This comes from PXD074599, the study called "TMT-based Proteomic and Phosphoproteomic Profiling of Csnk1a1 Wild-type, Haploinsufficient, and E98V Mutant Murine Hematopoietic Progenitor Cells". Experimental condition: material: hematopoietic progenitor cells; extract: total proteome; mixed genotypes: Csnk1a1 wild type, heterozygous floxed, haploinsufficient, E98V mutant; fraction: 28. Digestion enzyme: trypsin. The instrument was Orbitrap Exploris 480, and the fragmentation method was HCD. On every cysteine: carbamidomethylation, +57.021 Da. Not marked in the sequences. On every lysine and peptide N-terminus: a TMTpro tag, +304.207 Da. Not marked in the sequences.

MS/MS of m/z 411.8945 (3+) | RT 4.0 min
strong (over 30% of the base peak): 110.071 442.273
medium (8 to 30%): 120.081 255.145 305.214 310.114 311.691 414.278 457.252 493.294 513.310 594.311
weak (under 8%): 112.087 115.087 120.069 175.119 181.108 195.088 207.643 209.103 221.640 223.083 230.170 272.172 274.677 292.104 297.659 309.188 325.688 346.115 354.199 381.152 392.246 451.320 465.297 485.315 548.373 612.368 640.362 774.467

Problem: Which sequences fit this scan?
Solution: STFHGQPR
Assignment confidence: very strong, 99%
Also possible: none

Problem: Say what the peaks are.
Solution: 110.071: imm. H, 457.252: y4, 120.081: imm. F, 255.145: y2-NH3, 493.294: b2, 305.214: tag ion, 594.311: y5, 195.088: internal HG, 392.246: b1, 297.659: y5++, 465.297: a2, 640.362: b3, 175.119: y1, 612.368: a3, 272.172: y2, 112.087: imm. R-NH3

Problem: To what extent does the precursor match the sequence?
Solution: The mass error is +2.4 ppm, as the calculated m/z is 411.8935.

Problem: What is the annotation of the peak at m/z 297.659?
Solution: The annotation at m/z 297.659 is y5++, which stands for the last 5 residues (HGQPR), charge 2+.

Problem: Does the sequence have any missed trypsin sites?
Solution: None were missed.